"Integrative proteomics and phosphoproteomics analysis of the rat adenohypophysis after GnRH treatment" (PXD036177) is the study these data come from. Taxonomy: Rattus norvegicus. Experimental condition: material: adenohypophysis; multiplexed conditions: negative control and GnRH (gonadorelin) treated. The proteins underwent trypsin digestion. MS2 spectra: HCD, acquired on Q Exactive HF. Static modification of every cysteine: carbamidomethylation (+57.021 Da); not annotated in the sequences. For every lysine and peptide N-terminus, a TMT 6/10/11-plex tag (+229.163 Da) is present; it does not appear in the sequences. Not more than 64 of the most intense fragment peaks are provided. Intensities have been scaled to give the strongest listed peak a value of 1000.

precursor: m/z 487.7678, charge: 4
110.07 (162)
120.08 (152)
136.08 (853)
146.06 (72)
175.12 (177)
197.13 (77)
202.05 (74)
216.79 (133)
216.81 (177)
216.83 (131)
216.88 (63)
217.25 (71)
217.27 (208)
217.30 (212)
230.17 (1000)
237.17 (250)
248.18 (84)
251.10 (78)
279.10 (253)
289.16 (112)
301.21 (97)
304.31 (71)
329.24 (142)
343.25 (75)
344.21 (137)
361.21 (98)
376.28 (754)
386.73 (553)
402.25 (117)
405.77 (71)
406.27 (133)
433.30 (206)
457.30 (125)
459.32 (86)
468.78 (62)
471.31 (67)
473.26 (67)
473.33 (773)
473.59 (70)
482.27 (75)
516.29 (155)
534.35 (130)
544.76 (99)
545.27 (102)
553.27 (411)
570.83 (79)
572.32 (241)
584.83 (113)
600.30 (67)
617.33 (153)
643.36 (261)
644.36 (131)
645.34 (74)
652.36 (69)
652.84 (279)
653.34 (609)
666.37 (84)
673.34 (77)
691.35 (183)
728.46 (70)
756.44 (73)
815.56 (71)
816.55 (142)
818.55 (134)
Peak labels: 175.12 = y1 +R; 289.16 = y2 +N; 402.25 = y3 +L; 516.29 = y4 +N; 344.21 = b1 +N; 457.30 = b2 +L; 572.32 = b3 +D; 584.83 = b8^2+; 666.37 = b9^2+ +Y; 600.30 = y5-NH3; 136.08 = imm. Y; 230.17 = cleaved tag
Peptide candidates:
1. NLDIERPTYTNLNR, 99%
Chemical formula: C81[13C]4H139N24[15N]O27 | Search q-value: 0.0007 | Measured neutral mass: 1947.042 Da | Order not fixed by the main ion series: I4-T8